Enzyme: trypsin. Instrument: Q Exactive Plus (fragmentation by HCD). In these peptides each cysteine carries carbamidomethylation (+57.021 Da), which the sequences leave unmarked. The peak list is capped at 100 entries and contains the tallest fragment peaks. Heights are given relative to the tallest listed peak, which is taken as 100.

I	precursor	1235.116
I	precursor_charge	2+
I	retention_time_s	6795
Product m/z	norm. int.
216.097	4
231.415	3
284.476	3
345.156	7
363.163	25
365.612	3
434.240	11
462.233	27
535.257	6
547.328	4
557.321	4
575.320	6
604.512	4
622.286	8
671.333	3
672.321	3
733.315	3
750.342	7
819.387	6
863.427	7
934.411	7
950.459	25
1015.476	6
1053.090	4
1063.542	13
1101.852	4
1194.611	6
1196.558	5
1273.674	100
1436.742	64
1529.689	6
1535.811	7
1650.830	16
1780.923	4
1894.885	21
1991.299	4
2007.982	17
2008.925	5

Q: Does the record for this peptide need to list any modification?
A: No reportable modification.

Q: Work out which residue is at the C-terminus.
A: Residue: lysine (K).

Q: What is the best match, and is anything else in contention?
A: FSQVIDEDVYPILSLQSCLDK
Estimated confidence: 99%

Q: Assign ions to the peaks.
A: 535.257 is y4, 622.286 is y5, 750.342 is y6, 863.427 is y7, 950.459 is y8, 1063.542 is y9, 1273.674 is y11, 1436.742 is y12, 1535.811 is y13, 1650.830 is y14, 1894.885 is y16, 2007.982 is y17, 363.163 is b3, 462.233 is b4, 575.320 is b5, 819.387 is b7, 934.411 is b8, 1196.558 is b10, 733.315 is y6-NH3, 345.156 is b3-H2O, 1015.476 is b9-H2O, 434.240 is a4, 216.097 is int. SQ

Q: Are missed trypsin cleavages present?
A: Missed sites: 0.

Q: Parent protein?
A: Argininosuccinate lyase (argH, P11447), residues 413 to 433.